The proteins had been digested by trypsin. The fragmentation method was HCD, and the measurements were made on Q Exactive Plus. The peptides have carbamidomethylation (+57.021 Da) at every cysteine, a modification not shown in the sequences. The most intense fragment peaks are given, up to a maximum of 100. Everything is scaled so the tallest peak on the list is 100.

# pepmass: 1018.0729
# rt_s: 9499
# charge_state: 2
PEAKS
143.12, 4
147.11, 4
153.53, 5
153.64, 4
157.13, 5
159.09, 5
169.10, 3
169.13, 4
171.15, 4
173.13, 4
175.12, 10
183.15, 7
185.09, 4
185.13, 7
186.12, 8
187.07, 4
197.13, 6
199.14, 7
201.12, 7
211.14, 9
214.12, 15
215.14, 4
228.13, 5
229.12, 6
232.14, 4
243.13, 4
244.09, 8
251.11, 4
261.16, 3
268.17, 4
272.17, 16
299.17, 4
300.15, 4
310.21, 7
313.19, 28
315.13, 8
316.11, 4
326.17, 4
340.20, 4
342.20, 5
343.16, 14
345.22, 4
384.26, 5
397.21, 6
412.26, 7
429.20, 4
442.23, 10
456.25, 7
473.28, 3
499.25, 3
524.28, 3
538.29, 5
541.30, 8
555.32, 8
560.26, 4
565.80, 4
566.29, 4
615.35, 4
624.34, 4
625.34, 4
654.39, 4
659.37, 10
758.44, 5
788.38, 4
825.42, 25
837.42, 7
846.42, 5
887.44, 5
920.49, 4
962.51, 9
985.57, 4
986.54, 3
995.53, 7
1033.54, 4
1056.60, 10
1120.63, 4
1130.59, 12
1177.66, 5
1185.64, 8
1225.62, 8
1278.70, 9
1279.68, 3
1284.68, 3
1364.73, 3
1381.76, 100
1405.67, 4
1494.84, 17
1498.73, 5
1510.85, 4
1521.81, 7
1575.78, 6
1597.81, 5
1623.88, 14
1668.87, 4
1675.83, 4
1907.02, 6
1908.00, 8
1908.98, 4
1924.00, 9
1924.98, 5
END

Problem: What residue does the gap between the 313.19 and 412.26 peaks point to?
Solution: The spacing comes out at 99.07. That corresponds to valine (V), residue mass 99.07.

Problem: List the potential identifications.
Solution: VVNVELPVEANLVWQLGR (0.99)

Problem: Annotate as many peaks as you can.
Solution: y1 +R = 175.12; y2 +G = 232.14; y3 +L = 345.22; y4 +Q = 473.28; y5 +W = 659.37; y6 +V = 758.44; y8 +NL = 985.57; y9 +A = 1056.60; y10 +E = 1185.64; y12 +PV = 1381.76; y13 +L = 1494.84; y14 +E = 1623.88; b2 +VV = 199.14; b3 +N = 313.19; b4 +V = 412.26; b5 +E = 541.30; b6 +L = 654.39; y4-NH3 = 456.25; y12-NH3 = 1364.73; b5-NH3 = 524.28; b9-NH3 = 962.51; b10-NH3 = 1033.54; a2 = 171.15; a4 = 384.26; internal-ANL = 299.17; internal-VEA = 300.15; internal-LPV = 310.21; internal-EAN = 315.13; internal-PVE = 326.17; internal-VEL = 342.20; internal-NVE = 343.16; internal-PVEA = 397.21; internal-VNVE = 442.23; internal-PVEANL = 624.34; immonium W = 159.09